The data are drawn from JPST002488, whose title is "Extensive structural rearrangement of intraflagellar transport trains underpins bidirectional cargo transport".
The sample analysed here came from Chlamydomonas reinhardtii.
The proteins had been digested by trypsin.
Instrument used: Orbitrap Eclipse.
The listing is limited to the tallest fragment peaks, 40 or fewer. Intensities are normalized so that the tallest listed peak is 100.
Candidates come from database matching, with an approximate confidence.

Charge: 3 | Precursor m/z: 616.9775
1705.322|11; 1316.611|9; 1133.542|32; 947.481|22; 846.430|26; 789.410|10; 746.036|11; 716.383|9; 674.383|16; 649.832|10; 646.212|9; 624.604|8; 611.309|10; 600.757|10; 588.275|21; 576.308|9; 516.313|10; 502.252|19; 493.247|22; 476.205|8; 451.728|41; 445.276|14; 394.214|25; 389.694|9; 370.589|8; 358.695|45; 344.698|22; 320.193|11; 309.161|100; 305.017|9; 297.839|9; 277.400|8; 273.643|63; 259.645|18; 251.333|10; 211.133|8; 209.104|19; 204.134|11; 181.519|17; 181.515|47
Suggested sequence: HALSHAVADTGDGTAAAVGK
Estimated confidence: confident
Formula: C77H125N25O28; Theoretical neutral mass: 1847.9126 Da; Intensity explained: 65%; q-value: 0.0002; Species: Chlamydomonas reinhardtii; Precursor neutral mass: 1847.911 Da
Peak identities:
309.161: b6^2
273.643: b5^2
358.695: b7^2
451.728: b9^2
1133.542: y13
846.430: y10
394.214: b8^2
947.481: y11
493.247: b10-H2O^2
588.275: b12^2
502.252: b10^2
209.104: b2
674.383: y8
445.276: y5
204.134: y2
789.410: y9
516.313: y6
716.383: b7